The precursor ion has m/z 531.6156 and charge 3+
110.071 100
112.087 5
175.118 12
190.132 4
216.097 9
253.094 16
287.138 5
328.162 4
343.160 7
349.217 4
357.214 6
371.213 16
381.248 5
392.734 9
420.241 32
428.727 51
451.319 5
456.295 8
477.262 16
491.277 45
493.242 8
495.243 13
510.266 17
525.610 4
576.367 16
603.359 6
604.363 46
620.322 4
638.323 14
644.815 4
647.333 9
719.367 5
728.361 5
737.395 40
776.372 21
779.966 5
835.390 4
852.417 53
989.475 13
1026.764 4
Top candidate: (tmtpro)-DALHDVQFSTR
Confidence: 0.99
Modified residues: a TMTpro tag on the N-terminus; Formula: C63[13C]7H110N18[15N]2O22; Precursor mass error: -1.8 ppm; Bonds covered: 8 of 10; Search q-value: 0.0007; Observed mass: 1591.825 Da; Residues the ladder does not order: F8-T10
Fragment ions: y_1 (175.118); y_4 (510.266); y_5 (638.323); y_6 (737.395); y_7 (852.417); y_8 (989.475); y_8++ (495.243); b_1 (420.241); b_2 (491.277); b_3 (604.363); b_4++ (371.213); b_5++ (428.727); y_4-NH3 (493.242); y_7-NH3 (835.390); a_3 (576.367); precursor-H2O+++ (525.610); int HD (253.094); int DVQ (343.160); immonium H (110.071); immonium R-NH3 (112.087)

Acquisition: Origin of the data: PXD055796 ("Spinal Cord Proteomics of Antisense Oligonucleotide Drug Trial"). Species of origin: Homo sapiens. Experimental condition: run type: fraction series; material: spinal cord tissue; extract: high-pH reversed-phase peptide fraction; fraction: 60. The proteins were cleaved with trypsin. For these measurements the instrument was Orbitrap Astral and fragmentation was done by HCD.